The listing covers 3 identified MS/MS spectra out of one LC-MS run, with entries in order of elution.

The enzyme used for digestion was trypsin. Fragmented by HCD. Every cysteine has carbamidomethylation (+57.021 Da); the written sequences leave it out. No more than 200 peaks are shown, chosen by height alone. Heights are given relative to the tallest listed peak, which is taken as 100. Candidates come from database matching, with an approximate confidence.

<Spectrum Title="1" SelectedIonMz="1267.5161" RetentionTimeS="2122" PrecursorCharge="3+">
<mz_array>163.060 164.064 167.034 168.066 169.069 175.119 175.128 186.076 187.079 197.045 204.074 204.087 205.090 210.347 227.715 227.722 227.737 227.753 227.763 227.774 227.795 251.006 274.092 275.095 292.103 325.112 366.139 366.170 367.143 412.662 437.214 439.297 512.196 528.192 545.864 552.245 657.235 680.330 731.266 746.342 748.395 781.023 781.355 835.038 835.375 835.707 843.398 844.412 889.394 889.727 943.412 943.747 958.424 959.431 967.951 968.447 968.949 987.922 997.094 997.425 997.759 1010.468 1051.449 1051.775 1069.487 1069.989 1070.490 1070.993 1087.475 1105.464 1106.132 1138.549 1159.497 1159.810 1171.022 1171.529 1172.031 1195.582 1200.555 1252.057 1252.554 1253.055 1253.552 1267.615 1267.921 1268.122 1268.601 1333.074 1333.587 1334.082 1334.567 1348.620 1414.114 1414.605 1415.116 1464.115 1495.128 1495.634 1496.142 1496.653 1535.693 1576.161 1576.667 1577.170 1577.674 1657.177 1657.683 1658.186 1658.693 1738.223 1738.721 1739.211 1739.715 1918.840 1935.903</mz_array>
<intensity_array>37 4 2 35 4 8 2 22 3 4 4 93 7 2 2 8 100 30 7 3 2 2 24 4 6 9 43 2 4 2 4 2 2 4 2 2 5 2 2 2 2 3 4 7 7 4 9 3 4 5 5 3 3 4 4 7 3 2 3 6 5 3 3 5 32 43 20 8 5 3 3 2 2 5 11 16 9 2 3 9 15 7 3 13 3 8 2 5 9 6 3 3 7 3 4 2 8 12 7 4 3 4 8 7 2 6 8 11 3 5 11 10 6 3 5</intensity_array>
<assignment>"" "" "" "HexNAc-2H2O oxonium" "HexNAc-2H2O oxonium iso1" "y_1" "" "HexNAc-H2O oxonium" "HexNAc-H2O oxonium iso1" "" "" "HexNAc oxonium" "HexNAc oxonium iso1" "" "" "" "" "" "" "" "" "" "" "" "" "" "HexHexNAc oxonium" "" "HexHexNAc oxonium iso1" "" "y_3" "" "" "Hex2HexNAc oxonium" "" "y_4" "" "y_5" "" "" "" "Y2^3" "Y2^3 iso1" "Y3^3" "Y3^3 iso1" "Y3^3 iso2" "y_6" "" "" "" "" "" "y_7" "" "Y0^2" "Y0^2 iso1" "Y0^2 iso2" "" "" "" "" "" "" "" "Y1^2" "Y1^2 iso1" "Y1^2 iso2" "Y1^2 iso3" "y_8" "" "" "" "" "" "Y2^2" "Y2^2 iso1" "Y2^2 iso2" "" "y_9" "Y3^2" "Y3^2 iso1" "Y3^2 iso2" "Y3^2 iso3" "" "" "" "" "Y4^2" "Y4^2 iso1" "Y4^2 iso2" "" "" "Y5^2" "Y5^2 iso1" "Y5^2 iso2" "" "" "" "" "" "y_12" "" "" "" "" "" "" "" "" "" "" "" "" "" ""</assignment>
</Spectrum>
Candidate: VWNSTFIEDYKDFDR, glycosylated (about 1865 Da of glycan, composition uncertain), taking the precursor as the M+1 isotope peak
Assignment confidence: 90%

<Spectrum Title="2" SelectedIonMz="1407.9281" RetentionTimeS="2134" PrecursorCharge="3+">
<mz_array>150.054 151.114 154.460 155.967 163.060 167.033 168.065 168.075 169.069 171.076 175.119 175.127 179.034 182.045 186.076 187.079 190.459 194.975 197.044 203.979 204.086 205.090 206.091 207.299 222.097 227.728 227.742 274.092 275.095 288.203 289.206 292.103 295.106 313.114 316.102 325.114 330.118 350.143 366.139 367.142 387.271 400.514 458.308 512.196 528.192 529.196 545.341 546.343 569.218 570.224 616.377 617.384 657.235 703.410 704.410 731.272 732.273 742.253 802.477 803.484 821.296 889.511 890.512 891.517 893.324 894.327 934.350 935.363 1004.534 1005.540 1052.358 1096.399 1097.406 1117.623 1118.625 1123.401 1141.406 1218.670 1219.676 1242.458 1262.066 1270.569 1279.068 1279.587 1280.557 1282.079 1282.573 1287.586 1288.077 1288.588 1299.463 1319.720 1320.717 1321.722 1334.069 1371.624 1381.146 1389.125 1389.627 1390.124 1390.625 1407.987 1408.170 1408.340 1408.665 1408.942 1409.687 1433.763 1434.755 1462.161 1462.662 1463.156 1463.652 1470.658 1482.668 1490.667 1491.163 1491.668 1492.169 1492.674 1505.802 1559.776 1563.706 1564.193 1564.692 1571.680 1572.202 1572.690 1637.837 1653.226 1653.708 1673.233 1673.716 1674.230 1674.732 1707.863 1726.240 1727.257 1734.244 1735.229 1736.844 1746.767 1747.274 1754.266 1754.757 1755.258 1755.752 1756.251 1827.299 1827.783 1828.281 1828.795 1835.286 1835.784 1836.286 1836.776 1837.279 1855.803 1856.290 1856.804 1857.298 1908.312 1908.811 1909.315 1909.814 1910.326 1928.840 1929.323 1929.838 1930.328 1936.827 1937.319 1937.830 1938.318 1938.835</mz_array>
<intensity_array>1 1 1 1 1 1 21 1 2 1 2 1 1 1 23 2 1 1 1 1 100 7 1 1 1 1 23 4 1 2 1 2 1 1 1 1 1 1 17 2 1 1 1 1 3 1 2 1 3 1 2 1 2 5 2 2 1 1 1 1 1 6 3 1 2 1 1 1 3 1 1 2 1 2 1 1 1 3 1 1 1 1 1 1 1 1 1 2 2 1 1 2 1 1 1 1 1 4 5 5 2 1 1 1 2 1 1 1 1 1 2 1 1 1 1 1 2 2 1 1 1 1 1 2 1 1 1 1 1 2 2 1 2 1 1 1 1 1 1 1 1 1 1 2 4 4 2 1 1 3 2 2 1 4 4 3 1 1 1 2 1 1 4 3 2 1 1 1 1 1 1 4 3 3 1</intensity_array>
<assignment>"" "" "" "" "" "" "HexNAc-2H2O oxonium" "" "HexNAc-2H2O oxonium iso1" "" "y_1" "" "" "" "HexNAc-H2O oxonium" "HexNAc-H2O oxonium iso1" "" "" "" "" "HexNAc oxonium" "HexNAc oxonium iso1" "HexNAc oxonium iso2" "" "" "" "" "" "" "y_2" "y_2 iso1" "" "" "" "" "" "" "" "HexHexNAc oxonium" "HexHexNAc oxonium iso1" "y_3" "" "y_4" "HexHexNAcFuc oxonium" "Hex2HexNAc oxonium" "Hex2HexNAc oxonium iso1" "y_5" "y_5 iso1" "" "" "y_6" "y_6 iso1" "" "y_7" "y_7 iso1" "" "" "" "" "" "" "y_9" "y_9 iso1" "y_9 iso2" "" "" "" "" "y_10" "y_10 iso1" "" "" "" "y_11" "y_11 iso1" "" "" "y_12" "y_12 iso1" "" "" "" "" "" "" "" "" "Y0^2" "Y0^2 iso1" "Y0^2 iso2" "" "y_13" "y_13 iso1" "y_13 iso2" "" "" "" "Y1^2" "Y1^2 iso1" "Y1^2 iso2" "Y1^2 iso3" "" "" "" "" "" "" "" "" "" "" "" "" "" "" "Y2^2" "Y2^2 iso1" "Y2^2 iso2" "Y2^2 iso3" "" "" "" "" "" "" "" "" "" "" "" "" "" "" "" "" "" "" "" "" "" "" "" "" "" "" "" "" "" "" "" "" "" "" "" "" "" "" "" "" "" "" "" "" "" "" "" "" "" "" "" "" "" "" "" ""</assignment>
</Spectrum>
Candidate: DEDGGTYTCAANTTLDSVSASAVLR plus an N-glycan near 1648 Da; its composition is open
Assignment confidence: 90%

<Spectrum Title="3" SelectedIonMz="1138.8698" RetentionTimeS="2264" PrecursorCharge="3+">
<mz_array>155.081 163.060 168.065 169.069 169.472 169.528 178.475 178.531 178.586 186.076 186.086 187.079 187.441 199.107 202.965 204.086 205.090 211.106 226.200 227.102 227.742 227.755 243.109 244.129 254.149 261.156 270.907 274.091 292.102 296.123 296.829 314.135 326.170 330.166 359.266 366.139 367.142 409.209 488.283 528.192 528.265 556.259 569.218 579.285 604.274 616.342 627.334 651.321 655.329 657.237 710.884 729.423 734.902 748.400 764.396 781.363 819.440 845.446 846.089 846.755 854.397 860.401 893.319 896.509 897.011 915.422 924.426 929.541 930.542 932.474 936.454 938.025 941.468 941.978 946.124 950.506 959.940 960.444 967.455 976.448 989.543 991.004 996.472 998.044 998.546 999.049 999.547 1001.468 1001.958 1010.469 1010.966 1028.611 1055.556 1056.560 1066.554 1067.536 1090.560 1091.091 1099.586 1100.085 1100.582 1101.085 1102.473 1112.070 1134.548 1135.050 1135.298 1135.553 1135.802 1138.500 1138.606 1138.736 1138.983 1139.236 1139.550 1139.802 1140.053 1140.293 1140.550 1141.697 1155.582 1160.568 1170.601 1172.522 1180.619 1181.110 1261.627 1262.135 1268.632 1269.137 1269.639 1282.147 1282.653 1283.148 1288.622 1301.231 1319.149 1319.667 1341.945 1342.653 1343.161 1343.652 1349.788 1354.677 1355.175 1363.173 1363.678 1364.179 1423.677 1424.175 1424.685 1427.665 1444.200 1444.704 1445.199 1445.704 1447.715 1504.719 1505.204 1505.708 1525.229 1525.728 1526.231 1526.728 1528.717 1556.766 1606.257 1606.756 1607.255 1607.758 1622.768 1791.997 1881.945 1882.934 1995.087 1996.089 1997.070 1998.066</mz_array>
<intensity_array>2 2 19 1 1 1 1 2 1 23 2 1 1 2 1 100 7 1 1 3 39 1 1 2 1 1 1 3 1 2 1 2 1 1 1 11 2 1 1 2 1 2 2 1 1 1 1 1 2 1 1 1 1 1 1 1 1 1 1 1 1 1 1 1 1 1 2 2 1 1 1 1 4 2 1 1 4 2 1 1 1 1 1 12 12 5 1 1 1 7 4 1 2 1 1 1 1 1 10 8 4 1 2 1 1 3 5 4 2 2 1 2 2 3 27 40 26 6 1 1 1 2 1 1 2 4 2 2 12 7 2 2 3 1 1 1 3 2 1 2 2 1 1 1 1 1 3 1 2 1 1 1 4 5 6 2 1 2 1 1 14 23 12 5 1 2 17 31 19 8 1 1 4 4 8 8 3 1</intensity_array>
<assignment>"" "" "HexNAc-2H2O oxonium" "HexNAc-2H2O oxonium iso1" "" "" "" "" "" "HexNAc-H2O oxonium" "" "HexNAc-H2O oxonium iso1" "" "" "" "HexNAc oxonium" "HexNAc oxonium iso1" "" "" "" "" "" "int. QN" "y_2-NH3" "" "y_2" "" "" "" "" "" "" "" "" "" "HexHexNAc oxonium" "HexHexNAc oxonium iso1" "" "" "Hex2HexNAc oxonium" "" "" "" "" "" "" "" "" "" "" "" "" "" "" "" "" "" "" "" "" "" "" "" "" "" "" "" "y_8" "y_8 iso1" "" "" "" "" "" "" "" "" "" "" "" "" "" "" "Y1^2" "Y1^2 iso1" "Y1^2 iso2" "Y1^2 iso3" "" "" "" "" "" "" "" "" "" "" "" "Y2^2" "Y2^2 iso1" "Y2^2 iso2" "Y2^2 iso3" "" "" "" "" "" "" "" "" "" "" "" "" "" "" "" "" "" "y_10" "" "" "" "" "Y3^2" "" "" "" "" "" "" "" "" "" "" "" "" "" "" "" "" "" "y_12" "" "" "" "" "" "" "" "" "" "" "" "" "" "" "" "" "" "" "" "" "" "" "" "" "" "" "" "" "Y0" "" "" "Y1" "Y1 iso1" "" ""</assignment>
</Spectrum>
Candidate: INNTHALVSLLQNLNK, glycosylated (about 1623 Da of glycan, composition uncertain)
Assignment confidence: 90%